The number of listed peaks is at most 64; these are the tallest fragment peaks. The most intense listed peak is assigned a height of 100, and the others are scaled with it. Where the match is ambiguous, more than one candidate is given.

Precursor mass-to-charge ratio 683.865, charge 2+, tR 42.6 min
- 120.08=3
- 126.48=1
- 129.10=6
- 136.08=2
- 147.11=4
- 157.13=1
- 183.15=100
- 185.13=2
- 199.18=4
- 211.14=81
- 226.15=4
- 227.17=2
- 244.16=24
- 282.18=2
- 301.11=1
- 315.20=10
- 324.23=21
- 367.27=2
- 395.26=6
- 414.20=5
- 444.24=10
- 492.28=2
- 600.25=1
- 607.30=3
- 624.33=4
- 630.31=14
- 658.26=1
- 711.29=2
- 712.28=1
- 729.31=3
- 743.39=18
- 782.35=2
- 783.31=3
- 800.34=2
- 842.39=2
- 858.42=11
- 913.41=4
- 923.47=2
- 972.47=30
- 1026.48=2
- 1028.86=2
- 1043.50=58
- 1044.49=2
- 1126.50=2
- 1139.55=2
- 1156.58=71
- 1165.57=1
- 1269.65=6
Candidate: PIIANDLGEEAPK (confidence 0.99)
PTMs: none
Backbone bonds with an ion: 11 of 12
Organism: Sordaria macrospora
Residues whose order the peaks leave open: G8-E9
Fragment assignments: y1-H2O 129.10, y1 147.11, int. IA-CO 157.13, a2 183.15, int. IA 185.13, int. II-CO 199.18, b2 211.14, y2-H2O 226.15, int. II 227.17, y2 244.16, int. AND 301.11, y3 315.20, b3 324.23, a4 367.27, b4 395.26, int. IAND 414.20, y4 444.24, b5-NH3 492.28, b6-NH3 607.30, b6 624.33, y6 630.31, y7 743.39, y8 858.42, b9 923.47, y9 972.47, y10-NH3 1026.48, y10 1043.50, y11-NH3 1139.55, y11 1156.58, y12 1269.65

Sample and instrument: The specimen is from Sordaria macrospora. Protein cleavage by trypsin.